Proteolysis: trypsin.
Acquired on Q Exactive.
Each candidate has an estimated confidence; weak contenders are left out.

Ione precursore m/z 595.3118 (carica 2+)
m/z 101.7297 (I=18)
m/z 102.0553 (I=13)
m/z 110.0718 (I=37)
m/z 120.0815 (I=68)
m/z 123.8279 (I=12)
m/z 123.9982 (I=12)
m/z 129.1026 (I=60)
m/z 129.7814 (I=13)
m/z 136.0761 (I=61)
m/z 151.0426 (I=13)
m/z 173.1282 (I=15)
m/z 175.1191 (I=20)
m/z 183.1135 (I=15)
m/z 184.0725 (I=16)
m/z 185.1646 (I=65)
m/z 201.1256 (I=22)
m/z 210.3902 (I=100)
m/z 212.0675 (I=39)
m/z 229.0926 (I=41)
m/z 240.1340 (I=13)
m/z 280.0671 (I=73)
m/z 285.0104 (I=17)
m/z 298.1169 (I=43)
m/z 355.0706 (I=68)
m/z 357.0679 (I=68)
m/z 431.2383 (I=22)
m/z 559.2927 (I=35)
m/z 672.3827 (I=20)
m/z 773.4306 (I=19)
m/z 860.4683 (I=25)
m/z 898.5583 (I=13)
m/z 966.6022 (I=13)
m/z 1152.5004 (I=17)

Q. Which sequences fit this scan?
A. LSESTIQANAR
Match probability: 0.99
Competing matches: none found

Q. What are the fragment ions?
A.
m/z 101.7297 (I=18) ?
m/z 102.0553 (I=13) imm(E)
m/z 110.0718 (I=37) ?
m/z 120.0815 (I=68) ?
m/z 123.8279 (I=12) ?
m/z 123.9982 (I=12) ?
m/z 129.1026 (I=60) ?
m/z 129.7814 (I=13) ?
m/z 136.0761 (I=61) ?
m/z 151.0426 (I=13) ?
m/z 173.1282 (I=15) a2
m/z 175.1191 (I=20) y1
m/z 183.1135 (I=15) b2-H2O
m/z 184.0725 (I=16) ?
m/z 185.1646 (I=65) ?
m/z 201.1256 (I=22) b2
m/z 210.3902 (I=100) ?
m/z 212.0675 (I=39) ?
m/z 229.0926 (I=41) ?
m/z 240.1340 (I=13) ?
m/z 280.0671 (I=73) ?
m/z 285.0104 (I=17) ?
m/z 298.1169 (I=43) ?
m/z 355.0706 (I=68) ?
m/z 357.0679 (I=68) ?
m/z 431.2383 (I=22) y4
m/z 559.2927 (I=35) y5
m/z 672.3827 (I=20) y6
m/z 773.4306 (I=19) y7
m/z 860.4683 (I=25) y8
m/z 898.5583 (I=13) ?
m/z 966.6022 (I=13) ?
m/z 1152.5004 (I=17) ?

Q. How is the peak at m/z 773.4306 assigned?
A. Peak m/z 773.4306 -> y7: the last 7 residues (TIQANAR), charge 1+.

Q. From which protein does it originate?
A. Glucosamine-6-phosphate deaminase 2 (gamA, O31458), residues 157 to 167.

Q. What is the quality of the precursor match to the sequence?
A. The calculated m/z comes out at 595.3122, for an error of -0.7 ppm.

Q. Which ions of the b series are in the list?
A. b2.